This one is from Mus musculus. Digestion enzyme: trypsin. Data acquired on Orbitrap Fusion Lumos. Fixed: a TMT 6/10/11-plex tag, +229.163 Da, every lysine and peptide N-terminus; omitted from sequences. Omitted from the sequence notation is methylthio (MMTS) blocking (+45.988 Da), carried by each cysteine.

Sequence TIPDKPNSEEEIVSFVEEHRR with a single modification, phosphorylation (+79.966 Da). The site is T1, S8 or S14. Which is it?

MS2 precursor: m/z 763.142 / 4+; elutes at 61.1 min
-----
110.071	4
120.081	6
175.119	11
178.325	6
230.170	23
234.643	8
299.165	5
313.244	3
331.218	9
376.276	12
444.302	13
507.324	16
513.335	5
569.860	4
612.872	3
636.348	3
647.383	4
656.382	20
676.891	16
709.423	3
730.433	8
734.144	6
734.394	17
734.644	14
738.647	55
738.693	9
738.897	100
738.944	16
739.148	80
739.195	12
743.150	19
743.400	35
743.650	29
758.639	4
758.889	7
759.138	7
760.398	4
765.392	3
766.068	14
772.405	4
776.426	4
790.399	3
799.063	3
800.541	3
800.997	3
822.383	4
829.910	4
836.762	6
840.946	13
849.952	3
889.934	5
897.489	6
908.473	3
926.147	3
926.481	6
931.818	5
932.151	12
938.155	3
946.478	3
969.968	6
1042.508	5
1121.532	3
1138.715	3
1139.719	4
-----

The modification is located at S8, i.e. TIPDKPNS[Phospho]EEEIVSFVEEHRR. With the modification on S8 there is a fit to y12++ at 765.392, y13++ at 829.910 and b11++ at 889.934; with it on S14 there is not. Evidence: b2+ at 444.302, b5++ at 507.324 and b4+ at 656.382. Fits S8. Does not fit T1.

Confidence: firm
Matched peaks: [(175.12, "y1+"), (234.64, "y3++"), (299.17, "y4++"), (636.35, "y10++"), (765.39, "y12++"), (829.91, "y13++"), (331.22, "b1+"), (444.30, "b2+"), (656.38, "b4+"), (507.32, "b5++"), (612.87, "b7++"), (889.93, "b11++"), (946.48, "b12++"), (1042.51, "y8-NH3+"), (969.97, "y16-H3PO4++"), (647.38, "b8-H3PO4++"), (776.43, "b10-H3PO4++"), (840.95, "b11-H3PO4++"), (897.49, "b12-H3PO4++"), (738.65, "p-H3PO4++++"), (758.64, "p-H2O++++"), (758.89, "p-NH3++++"), (110.07, "imm. H"), (120.08, "imm. F"), (230.17, "tag ion"), (738.90, "p-H3PO4++++ isotope"), (739.15, "p-H3PO4++++ 2nd isotope"), (759.14, "p-NH3++++ isotope")]